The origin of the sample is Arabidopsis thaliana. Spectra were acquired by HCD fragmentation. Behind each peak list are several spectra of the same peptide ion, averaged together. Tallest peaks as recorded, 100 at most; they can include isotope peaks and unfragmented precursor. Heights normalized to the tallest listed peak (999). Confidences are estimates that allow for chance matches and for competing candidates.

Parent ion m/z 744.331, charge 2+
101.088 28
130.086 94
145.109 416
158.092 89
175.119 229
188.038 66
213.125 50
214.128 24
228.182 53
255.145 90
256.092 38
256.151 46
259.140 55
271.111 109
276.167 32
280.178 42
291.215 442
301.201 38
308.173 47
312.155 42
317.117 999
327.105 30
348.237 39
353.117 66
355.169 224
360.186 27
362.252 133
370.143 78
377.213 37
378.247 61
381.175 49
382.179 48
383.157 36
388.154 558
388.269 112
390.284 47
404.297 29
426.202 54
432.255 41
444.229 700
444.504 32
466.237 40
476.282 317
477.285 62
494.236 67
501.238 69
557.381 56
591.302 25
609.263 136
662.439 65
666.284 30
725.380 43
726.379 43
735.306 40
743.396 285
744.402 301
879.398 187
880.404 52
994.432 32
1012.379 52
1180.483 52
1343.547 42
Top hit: [iTRAQ4plex]-YGEDGC[Carbamidomethyl]ADVTTR
Posterior probability: 99%
Formula: C57[13C]3H94N17[15N]O24S | Calculated mass: 1486.6480 Da | Matched intensity: 27% | Protein: Ferredoxin--nitrite reductase, chloroplastic (NIR1, Q39161) | Location: 155-166 | Organism: Arabidopsis thaliana | Stretches of unproven order: G2-E3, C6-D8
Matched peaks: intact tag 145.109, y1-NH3 158.092, y1 175.119, y2-NH3 259.140, y2 276.167, a1 280.178, b1 308.173, y3-NH3 360.186, y3 377.213, a3 466.237, y4 476.282, y4 isotope 477.285, b3 494.236, b4 609.263, b5 666.284, y8 879.398, y8 isotope 880.404, y9 994.432, b8 1012.379, y11 1180.483